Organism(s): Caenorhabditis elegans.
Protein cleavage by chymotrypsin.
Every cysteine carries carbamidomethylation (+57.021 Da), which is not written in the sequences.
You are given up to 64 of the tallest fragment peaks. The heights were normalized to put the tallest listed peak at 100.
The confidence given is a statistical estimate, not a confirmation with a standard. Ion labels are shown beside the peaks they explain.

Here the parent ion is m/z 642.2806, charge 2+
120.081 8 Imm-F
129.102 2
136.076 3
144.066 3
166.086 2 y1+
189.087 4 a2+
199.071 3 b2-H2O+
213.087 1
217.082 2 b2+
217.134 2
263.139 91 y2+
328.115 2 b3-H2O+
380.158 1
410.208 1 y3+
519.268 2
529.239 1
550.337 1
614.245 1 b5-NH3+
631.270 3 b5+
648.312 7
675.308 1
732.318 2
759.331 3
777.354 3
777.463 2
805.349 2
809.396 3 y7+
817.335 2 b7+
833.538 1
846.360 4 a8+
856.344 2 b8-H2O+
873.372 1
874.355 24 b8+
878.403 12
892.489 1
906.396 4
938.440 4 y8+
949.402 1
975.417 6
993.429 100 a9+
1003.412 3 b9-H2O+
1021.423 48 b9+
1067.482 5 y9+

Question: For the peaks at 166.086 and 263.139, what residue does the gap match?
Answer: A difference of 97.053 is observed; it matches proline (P), residue mass 97.053.

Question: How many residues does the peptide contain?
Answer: 11 residues long.

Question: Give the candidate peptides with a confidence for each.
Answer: DTEEREGGFPF
Confidence: 0.99
Could also be: nothing close

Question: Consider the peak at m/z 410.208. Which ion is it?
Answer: m/z: 410.208 | Ion: y3+ | Description: the last 3 residues (FPF), charge 1+

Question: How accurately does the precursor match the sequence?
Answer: The computed m/z is 642.2806; the error is therefore 0.0 ppm.

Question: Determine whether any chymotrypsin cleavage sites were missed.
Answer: It has none.

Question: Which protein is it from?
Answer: Galectin (lec-4, Q9GNP5), residues 215 to 225.